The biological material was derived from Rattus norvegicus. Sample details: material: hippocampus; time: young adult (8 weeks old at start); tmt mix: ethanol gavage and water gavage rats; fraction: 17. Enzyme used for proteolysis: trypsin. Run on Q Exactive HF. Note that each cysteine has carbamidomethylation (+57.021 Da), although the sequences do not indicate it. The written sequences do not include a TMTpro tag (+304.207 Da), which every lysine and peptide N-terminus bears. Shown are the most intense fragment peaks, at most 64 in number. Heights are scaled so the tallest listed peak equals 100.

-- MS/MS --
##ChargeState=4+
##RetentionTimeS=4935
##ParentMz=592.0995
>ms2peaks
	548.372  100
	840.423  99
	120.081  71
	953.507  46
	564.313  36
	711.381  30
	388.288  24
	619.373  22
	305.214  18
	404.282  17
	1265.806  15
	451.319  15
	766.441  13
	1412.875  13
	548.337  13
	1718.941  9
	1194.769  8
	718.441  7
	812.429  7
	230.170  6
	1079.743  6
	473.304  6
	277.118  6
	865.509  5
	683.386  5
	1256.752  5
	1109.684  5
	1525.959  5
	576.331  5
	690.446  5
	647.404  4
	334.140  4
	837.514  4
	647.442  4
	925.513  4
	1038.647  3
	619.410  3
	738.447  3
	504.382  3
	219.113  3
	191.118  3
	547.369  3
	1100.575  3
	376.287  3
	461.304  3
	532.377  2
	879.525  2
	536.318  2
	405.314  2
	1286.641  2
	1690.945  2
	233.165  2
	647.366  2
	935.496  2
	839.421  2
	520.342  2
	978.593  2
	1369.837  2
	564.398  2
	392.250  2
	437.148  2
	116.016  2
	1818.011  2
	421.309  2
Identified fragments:
- y(1) +K, 451.319
- y(2) +P, 548.372
- y(3) +V, 647.442
- y(4) +K, 1079.743
- y(5) +D, 1194.769
- y(6) +A, 1265.806
- y(7) +F, 1412.875
- y(8) +L, 1525.959
- b(1) +V, 404.282
- b(2) +C, 564.313
- b(3) +F, 711.381
- b(4) +E, 840.423
- b(5) +L, 953.507
- b(6) +F, 1100.575
- b(8) +AD, 1286.641
- b(9) +K, 1718.941
- b(10) +V, 1818.011
- b(5)-H2O, 935.496
- a(1), 376.287
- a(2), 536.318
- a(3), 683.386
- a(4), 812.429
- a(5), 925.513
- a(9), 1690.945
- FA-CO internal, 191.118
- FA internal, 219.113
- FE internal, 277.118
- FAD internal, 334.140
- CFE internal, 437.148
- KV-CO internal, 504.382
- DK-CO internal, 520.342
- KV internal, 532.377
- DK internal, 548.337
- ADK internal, 619.373
- DKV internal, 647.404
- ADKV internal, 718.441
- FADK internal, 766.441
- immonium F, 120.081
- cleaved tag, 305.214
Candidate peptides:
#1 VCFELFADKVPK (99%)
Modified residues: only the fixed ones; Elemental formula: C92[13C]21H180N18[15N]6O27S; Error: -0.3 ppm; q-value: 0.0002; Observed mass: 2364.369 Da